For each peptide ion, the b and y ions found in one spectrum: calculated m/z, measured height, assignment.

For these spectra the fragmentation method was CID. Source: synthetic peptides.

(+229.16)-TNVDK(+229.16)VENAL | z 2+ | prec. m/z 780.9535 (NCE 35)
331.2179 50 b1
445.2608 70 b2
446.2245 20 y4
508.8107 110 b5(2+)
509.2925 90 y7(2+)
544.3292 170 b3
545.2930 50 y5
558.3448 180 b6(2+)
558.8267 100 y8(2+)
622.8661 699 b7(2+)
659.3562 779 b4
679.8876 879 b8(2+)
715.4062 999 b9(2+)
902.5508 619 y6
1016.6141 30 b5
1017.5778 120 y7
1115.6825 20 b6
1116.6462 60 y8
1230.6891 80 y9
1244.7251 20 b7

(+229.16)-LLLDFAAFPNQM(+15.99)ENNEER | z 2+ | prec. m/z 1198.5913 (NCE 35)
456.3383 166 b2
569.4224 166 b3
661.2900 111 y5
684.4493 943 b4
831.5178 333 b5
902.5549 500 b6
973.5920 833 b7
1120.6604 999 b8
1276.5222 833 y10
1423.5907 389 y11
1494.6278 278 y12
1565.6649 166 y13
1712.7333 500 y14
1827.7603 111 y15
1940.8444 55 y16

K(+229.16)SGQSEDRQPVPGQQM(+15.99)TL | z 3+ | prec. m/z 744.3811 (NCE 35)
559.2936 20 b8(2+)
623.3229 60 b9(2+)
693.3236 10 y6
717.4092 30 b5
721.3835 999 b11(2+)
790.3763 360 y7
862.4499 40 b14(2+)
926.4792 20 b15(2+)
986.4976 20 y9

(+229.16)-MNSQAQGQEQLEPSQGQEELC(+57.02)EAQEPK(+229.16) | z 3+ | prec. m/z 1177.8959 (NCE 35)
376.2757 10 y1
473.3285 180 y2
602.3711 50 y3
690.3442 20 b4
730.4297 40 y4
731.3583 20 y10(2+)
761.3813 30 b5
801.4668 50 y5
823.8983 20 y12(2+)
887.9276 10 y13(2+)
889.4399 50 b6
930.5094 30 y6
931.4436 20 y14(2+)
946.4614 10 b7
979.9700 999 y15(2+)
1044.4913 150 y16(2+)
1074.5200 40 b8
1090.5400 60 y7
1101.0333 60 y17(2+)
1203.6241 60 y8
1229.5839 40 y19(2+)
1322.1239 40 y21(2+)
1331.6211 40 b10
1332.6666 40 y9
1421.6718 20 y23(2+)
1444.7052 130 b11
1461.7092 10 y10
1573.7478 490 b12
1646.7893 10 y12
1885.8911 10 b15
1958.9327 20 y15

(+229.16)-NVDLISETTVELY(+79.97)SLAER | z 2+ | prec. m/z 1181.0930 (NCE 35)
344.2131 60 b1
375.1987 40 y3
443.2816 120 b2
488.2827 60 y4
558.3085 909 b3
575.3148 90 y5
671.3926 559 b4
681.3210 30 y11(2+)
745.8423 60 y12(2+)
784.4766 519 b5
789.3584 50 y13(2+)
818.3444 230 y6
845.9004 90 y14(2+)
871.5087 190 b6
902.4424 150 y15(2+)
931.4285 330 y7
959.9559 80 y16(2+)
1000.5513 310 b7
1009.4901 190 y17(2+)
1060.4711 230 y8
1101.5989 330 b8
1159.5394 999 y9
1202.6466 120 b9
1260.5872 260 y10
1301.7150 200 b10
1361.6349 350 y11
1430.7576 320 b11
1490.6775 90 y12
1543.8417 120 b12
1577.7095 629 y13
1690.7936 250 y14
1786.8713 100 b13
1803.8776 440 y15
1873.9033 10 b14
1918.9045 100 y16
1986.9874 60 b15

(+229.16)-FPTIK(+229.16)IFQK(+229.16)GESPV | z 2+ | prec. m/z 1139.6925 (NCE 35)
377.2386 90 b1
560.8137 10 y8(2+)
575.3391 30 b3
688.4232 50 b4
717.4497 10 b8(2+)
795.9846 110 y10(2+)
845.4930 110 y6
852.5267 30 y11(2+)
896.0786 330 b9(2+)
903.0505 30 y12(2+)
924.5894 90 b10(2+)
951.5768 869 y13(2+)
973.5516 40 y7
989.1107 999 b11(2+)
1032.6267 909 b12(2+)
1045.6810 220 b5
1081.1531 60 b13(2+)
1120.6200 100 y8
1158.7651 70 b6
1233.7041 80 y9
1305.8335 60 b7
1433.8921 120 b8
1590.9619 60 y10
1805.0938 10 y12
1902.1465 160 y13
1977.2140 10 b11

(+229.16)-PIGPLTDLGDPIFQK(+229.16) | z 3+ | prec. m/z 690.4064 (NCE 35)
252.6708 12 y2(2+)
326.2050 108 y3(2+)
327.2230 24 b1
376.2757 722 y1
382.7470 48 y4(2+)
431.2734 999 y5(2+)
440.3070 229 b2
488.7869 108 y6(2+)
497.3285 84 b3
504.3343 566 y2
517.2976 72 y7(2+)
573.8397 108 y8(2+)
594.3813 144 b4
631.3531 96 y9(2+)
651.4027 879 y3
681.8770 205 y10(2+)
707.4653 169 b5
738.4190 60 y11(2+)
764.4868 156 y4
786.9454 36 y12(2+)
808.5130 180 b6
815.4561 48 y13(2+)
861.5396 530 y5
871.9982 36 y14(2+)
923.5400 289 b7
976.5665 72 y6
1033.5880 120 y7
1036.6240 193 b8
1093.6455 84 b9
1208.6724 674 b10
1418.8092 36 b12

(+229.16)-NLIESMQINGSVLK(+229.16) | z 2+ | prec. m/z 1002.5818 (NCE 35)
344.2131 410 b1
376.2757 569 y1
457.2972 609 b2
489.3598 509 y2
544.3373 10 y8(2+)
570.3813 669 b3
588.4282 200 y3
653.3735 10 y10(2+)
675.4603 150 y4
699.4238 829 b4
732.4817 519 y5
774.4369 40 y12(2+)
786.4559 509 b5
830.9789 80 y13(2+)
846.5247 999 y6
917.4964 420 b6
959.6087 659 y7
1045.5549 859 b7
1087.6672 430 y8
1158.6390 599 b8
1218.7078 350 y9
1272.6819 300 b9
1305.7397 799 y10
1329.7034 120 b10
1416.7355 260 b11
1434.7823 689 y11
1515.8038 160 b12
1547.8665 300 y12
1628.8879 280 b13
1660.9506 130 y13

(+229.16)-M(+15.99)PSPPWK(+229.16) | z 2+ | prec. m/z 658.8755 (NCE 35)
376.2757 270 y1
377.2056 609 b1
378.7339 70 y4(2+)
470.7763 20 y6(2+)
474.2584 60 b2
561.2904 210 b3
562.3550 100 y2
755.3959 90 b5
756.4606 579 y4
843.4926 50 y5
940.5453 999 y6
941.4752 809 b6

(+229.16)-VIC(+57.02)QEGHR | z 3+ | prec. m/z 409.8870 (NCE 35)
156.5926 30 y2(2+)
175.1190 220 y1
185.1033 80 y3(2+)
249.6246 80 y4(2+)
312.1779 130 y2
313.6539 180 y5(2+)
329.2386 240 b1
369.1993 999 y3
393.6692 240 y6(2+)
442.3227 929 b2
450.2112 60 y7(2+)
498.2419 669 y4
527.2711 240 b7(2+)
602.3533 380 b3
626.3005 250 y5
730.4119 110 b4
859.4545 50 b5
916.4760 20 b6

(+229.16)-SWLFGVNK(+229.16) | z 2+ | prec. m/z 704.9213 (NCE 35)
317.2022 230 b1
376.2757 200 y1
490.3187 420 y2
503.2816 480 b2
589.3871 160 y3
616.3656 739 b3
646.4086 809 y4
763.4340 480 b4
793.4769 999 y5
820.4555 240 b5
906.5610 440 y6
919.5239 340 b6
1033.5668 170 b7
1092.6404 300 y7

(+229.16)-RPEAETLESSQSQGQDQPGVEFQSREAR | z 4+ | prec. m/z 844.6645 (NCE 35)
246.1561 30 y2
306.6870 30 b3(2+)
342.2055 10 b4(2+)
386.2713 30 b1
406.7268 60 b5(2+)
447.2330 50 y7(2+)
457.2507 60 b6(2+)
511.7543 20 y8(2+)
513.7927 110 b7(2+)
531.2997 10 y4
561.2885 20 y9(2+)
578.3140 310 b8(2+)
589.7993 60 y10(2+)
612.3667 80 b3
621.8300 130 b9(2+)
638.3256 220 y11(2+)
640.3049 10 y17(3+)
665.3460 100 b10(2+)
683.4038 20 b4
702.3549 599 y12(2+)
729.3753 300 b11(2+)
741.0125 30 y20(3+)
746.3904 10 y6
759.8684 110 y13(2+)
772.8914 130 b12(2+)
784.0267 10 y21(3+)
812.4464 240 b5
821.7214 20 y22(3+)
823.8977 80 y14(2+)
836.9206 70 b13(2+)
852.4084 140 y15(2+)
865.4313 60 b14(2+)
893.4588 20 y7
898.4181 20 y24(3+)
913.4941 50 b6
916.4377 140 y16(2+)
929.4606 110 b15(2+)
959.9537 230 y17(2+)
965.1113 10 y26(3+)
986.9741 999 b16(2+)
997.4623 30 y27(3+)
1001.1531 20 b25(3+)
1022.5014 20 y8
1023.9830 120 y18(2+)
1026.5781 50 b7
1044.1674 290 b26(3+)
1051.0034 200 b17(2+)
1067.4990 100 y19(2+)
1067.8464 180 b27(3+)
1111.0150 360 y20(2+)
1128.0405 10 b19(2+)
1155.6207 90 b8
1175.5364 160 y21(2+)
1177.5747 20 b20(2+)
1178.5913 30 y10
1232.0784 50 y22(2+)
1242.0961 40 b21(2+)
1242.6527 80 b9
1275.6440 20 y11
1282.6022 80 y23(2+)
1329.6848 30 b10
1347.1235 20 y24(2+)
1382.6421 60 y25(2+)
1403.7026 30 y12
1457.7434 40 b11
1544.7754 10 b12

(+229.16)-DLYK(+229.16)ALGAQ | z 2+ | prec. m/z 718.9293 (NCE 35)
345.1971 180 b1
458.2812 70 b2
459.2562 20 y5
489.8049 250 b4(2+)
525.3234 360 b5(2+)
581.8654 509 b6(2+)
610.3762 909 b7(2+)
621.3445 70 b3
645.8947 999 b8(2+)
816.5141 100 y6
978.6024 50 b4
979.5774 130 y7
1049.6395 50 b5
1092.6615 130 y8
1162.7236 30 b6
1219.7451 20 b7
1290.7822 30 b8

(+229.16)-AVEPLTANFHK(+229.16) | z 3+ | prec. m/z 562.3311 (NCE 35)
257.1710 500 y2(2+)
301.2073 30 b1
330.7052 220 y3(2+)
376.2757 759 y1
387.7266 220 y4(2+)
400.2757 60 b2
423.2452 100 y5(2+)
473.7690 120 y6(2+)
513.3347 999 y2
529.3184 559 b3
530.3110 260 y7(2+)
578.8375 220 y8(2+)
626.3711 60 b4
643.3588 30 y9(2+)
655.3588 280 b10(2+)
660.4031 240 y3
692.8929 50 y10(2+)
739.4551 320 b5
774.4460 160 y4
840.5028 140 b6
845.4831 70 y5
911.5400 110 b7
946.5308 40 y6
1025.5829 140 b8
1156.6676 20 y8
1172.6512 100 b9